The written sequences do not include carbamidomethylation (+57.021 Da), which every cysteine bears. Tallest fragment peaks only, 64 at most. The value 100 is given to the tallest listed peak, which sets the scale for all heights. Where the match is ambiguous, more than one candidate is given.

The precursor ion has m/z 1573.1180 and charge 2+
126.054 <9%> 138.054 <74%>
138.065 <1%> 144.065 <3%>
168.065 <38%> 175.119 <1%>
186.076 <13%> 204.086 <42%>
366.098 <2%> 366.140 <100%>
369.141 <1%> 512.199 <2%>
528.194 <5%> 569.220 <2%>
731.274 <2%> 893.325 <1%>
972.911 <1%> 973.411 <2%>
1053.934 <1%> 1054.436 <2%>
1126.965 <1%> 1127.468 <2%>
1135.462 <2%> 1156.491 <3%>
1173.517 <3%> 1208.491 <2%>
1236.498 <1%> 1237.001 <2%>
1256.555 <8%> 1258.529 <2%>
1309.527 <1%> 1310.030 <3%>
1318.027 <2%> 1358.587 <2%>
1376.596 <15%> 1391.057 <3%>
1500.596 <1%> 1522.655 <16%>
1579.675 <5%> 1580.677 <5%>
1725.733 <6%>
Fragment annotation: nothing assigned
Candidates: not identified
Measured neutral mass: 3144.221 Da

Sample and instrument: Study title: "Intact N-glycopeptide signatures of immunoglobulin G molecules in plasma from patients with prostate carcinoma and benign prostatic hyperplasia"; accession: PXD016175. Sample details: organism: Homo sapiens; material: blood plasma, purified IgG; clinical group: benign prostatic hyperplasia; extract: HILIC N-glycopeptide enrichment. Proteins were proteolysed with trypsin. Acquisition: HCD on Orbitrap Fusion Lumos.